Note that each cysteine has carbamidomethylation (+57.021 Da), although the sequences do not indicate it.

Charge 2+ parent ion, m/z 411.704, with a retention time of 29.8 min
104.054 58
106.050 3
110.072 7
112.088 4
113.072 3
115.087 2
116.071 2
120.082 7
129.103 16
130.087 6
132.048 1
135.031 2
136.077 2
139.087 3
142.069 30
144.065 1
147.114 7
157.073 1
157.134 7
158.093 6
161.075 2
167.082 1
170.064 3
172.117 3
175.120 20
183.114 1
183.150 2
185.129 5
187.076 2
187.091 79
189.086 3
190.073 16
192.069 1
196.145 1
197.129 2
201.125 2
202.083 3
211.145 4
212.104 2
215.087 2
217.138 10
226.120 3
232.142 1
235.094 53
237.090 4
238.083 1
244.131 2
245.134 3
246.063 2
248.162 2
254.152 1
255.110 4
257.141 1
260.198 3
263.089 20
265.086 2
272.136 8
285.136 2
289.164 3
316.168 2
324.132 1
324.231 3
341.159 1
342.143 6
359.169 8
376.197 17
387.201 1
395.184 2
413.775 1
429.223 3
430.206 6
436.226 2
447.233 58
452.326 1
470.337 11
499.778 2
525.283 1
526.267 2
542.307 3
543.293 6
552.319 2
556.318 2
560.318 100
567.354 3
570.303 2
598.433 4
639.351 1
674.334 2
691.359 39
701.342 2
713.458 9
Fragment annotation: 175.120 y(1), 289.164 y(2), 376.197 y(3), 447.233 y(4), 560.318 y(5), 691.359 y(6), 263.089 b(2), 158.093 y(1)-17, 272.136 y(2)-17, 359.169 y(3)-17, 429.223 y(4)-18, 430.206 y(4)-17, 542.307 y(5)-18, 543.293 y(5)-17, 674.334 y(6)-17, 235.094 a(2), 157.134 internal LA-28, 185.129 internal LA, 202.083 internal SN, 217.138 internal ML-28, 245.134 internal ML, 316.168 internal MLA, 104.054 imm(M), 112.088 imm(R-17)
Suggested sequence: MMLASNR (99%)
Molecular formula: C32H59N11O10S2
Calculated mass: 821.3888 Da
Matched intensity: 59%
Protein match: Protein transport protein SEC61 subunit alpha (SEC61, Q9P8E3)
Order not shown by the fragments: none

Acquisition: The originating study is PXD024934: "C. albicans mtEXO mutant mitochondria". Biological source: Candida albicans. Sample details: material: isolated mitochondria; extract: FASP trypsin digest. The digesting enzyme was trypsin. Mass spectrometer LTQ Orbitrap Elite, fragmentation HCD.